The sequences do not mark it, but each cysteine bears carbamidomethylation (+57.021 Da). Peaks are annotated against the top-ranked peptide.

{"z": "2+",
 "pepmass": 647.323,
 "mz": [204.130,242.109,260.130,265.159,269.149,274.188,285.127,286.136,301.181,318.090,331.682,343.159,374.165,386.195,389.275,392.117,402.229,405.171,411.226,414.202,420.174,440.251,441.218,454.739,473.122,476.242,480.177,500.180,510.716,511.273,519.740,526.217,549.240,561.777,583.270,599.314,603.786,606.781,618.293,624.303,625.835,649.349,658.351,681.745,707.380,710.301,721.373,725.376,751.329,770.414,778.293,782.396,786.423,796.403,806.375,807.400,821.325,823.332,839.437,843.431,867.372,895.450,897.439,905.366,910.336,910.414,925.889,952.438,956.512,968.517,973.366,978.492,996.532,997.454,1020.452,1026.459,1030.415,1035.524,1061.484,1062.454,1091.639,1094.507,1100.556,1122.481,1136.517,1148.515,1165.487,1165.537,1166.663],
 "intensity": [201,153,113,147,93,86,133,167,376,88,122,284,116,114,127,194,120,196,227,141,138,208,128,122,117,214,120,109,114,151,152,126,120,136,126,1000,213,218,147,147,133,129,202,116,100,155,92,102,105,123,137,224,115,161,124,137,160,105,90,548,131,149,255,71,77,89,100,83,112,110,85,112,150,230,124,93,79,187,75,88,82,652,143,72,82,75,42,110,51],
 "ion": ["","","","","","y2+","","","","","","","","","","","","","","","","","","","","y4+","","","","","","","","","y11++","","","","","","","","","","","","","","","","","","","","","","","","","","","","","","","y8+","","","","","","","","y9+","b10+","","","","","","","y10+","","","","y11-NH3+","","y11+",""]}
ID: KAPSEASFSDVR, very likely, 90%
Mods: none
Chemical formula: C55H88N16O20
Monoisotopic mass: 1292.6361 Da
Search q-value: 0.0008
Protein's organism: Mus musculus

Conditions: The sample is from Mus musculus. Recorded for this sample: material: sperm from caudal epididymis; time: 8 weeks old; multiplexed genotypes: Tmem232 knockout and wild type. For digestion, trypsin was used. The measurements were made on timsTOF Pro. Fragment peaks have been charge-reduced to 1+ wherever their charge could be determined.